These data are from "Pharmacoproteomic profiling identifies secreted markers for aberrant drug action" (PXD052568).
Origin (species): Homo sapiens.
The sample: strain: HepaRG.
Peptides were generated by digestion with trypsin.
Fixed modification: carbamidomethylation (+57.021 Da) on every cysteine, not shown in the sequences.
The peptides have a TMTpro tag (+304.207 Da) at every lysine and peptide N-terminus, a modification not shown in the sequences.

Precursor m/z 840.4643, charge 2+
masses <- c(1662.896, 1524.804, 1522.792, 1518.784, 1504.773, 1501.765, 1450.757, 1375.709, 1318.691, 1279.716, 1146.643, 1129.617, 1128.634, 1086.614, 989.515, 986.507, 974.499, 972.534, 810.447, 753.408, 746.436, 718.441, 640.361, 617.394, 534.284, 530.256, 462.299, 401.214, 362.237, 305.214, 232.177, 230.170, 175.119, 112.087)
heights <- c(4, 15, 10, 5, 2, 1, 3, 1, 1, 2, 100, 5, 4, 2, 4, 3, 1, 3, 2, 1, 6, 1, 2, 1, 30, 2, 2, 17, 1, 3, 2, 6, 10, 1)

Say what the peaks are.
175.119  y1
401.214  y3
530.256  y4
1146.643  y7
1318.691  y9
362.237  b1
534.284  b3
1279.716  b7
640.361  b7²⁺
753.408  b9²⁺
1128.634  y7-H2O
1129.617  y7-NH3
617.394  internal PSK
746.436  internal PSKE
972.534  internal PSKEPE
112.087  immonium R-NH3
305.214  tag ion

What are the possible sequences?
GGDPSKEPER
P(correct): 0.99

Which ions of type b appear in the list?
b1, b3, b7 and b9.

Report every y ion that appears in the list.
y1, y3, y4, y7 and y9.

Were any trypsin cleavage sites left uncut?
1, after K6.

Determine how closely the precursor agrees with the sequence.
Calculated m/z 840.4640 implies an error of +0.3 ppm.